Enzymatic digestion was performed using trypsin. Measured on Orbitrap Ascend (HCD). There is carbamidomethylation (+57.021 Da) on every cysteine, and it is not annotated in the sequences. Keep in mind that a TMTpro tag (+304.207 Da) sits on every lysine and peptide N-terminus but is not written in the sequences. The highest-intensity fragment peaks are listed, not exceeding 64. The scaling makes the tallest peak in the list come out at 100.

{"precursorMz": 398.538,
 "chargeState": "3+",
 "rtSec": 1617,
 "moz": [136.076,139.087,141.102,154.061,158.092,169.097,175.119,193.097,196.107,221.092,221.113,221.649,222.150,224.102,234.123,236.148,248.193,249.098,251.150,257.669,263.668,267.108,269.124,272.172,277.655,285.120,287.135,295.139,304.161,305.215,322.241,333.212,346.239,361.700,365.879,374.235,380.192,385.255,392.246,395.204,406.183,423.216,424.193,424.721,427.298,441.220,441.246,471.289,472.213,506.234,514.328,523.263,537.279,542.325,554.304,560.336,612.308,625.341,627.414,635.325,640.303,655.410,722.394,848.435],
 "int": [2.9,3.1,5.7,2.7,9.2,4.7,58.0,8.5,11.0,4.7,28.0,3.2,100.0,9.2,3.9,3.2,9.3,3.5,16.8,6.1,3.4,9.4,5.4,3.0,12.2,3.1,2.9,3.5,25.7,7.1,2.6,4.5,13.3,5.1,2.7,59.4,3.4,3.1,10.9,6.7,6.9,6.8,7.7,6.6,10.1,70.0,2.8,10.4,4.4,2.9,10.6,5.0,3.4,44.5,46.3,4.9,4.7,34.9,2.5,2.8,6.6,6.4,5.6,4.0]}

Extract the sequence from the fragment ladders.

Precursor neutral mass is 1192.592 Da (m/z 398.538, charge state 3+).

y ladder, starting at 19.018 for water plus a proton, read from the C-terminus:
y1 175.119: +156.101 = R
y2 304.161: +129.042 = E
y3 441.220: +137.059 = H
y4 554.304: +113.084 = L/I
y5 625.341: +71.037 = A
y6 722.394: +97.053 = P
What remains between the final y ion and the whole peptide (MH+)? 471.21 = S(+79.97) with the terminal +304.21

Stepping through the b ions from the N-terminus, beginning from a proton (1.007):
b1 472.213: +471.206 = S(+79.97) with the terminal +304.21
b3 640.303: +168.090 = tentatively A + P, order unknown

S[+79.9663]PALHER, calculated mass 1192.593 Da, is the peptide that was matched. The masses do not tell L from I, so that choice is not read from the ladders.

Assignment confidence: 99%
Marked peaks:
* 141.102 = internal PA-CO
* 158.092 = y1-NH3
* 169.097 = internal PA
* 175.119 = y1
* 221.113 = y3^2+
* 249.098 = internal HE-H2O
* 251.150 = internal LH
* 267.108 = internal HE
* 277.655 = y4^2+
* 287.135 = y2-NH3
* 304.161 = y2
* 305.215 = tag ion
* 361.700 = y6^2+
* 365.879 = precursor-H3PO4^3+
* 380.192 = internal LHE
* 424.193 = y3-NH3
* 441.220 = y3
* 471.289 = b2-H3PO4
* 472.213 = b1
* 537.279 = y4-NH3
* 542.325 = b3-H3PO4
* 554.304 = y4
* 612.308 = a3
* 625.341 = y5
* 640.303 = b3
* 655.410 = b4-H3PO4
* 722.394 = y6